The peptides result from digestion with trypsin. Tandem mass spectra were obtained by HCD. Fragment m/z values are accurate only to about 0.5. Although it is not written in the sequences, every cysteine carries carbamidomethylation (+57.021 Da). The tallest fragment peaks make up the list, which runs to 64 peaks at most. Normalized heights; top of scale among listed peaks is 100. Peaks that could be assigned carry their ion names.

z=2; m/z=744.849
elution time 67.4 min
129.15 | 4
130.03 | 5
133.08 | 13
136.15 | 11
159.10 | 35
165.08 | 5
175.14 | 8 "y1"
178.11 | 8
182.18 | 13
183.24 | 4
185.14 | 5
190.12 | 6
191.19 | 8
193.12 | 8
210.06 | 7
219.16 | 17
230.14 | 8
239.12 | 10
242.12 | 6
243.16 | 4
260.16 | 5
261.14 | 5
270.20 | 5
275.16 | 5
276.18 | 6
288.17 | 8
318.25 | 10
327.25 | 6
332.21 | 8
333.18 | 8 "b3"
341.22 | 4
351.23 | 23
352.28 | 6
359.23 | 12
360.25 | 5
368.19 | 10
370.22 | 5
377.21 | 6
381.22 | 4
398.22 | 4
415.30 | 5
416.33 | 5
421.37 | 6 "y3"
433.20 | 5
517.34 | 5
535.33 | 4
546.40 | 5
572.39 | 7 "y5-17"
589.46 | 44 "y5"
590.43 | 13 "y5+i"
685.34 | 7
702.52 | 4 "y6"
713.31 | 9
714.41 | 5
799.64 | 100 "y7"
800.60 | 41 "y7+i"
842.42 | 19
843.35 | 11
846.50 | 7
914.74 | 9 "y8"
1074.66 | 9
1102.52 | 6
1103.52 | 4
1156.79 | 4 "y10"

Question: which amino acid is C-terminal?
Residue: arginine (R).

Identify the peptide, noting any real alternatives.
DGCNQDPLPAFVR - very strong

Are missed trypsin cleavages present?
No missed cleavages.

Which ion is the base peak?
m/z 799.64 is labelled y7, which refers to the last 7 residues (PLPAFVR), charge 1+.

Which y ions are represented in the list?
y1, y3, y5, y6, y7, y8 and y10.

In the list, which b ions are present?
b3.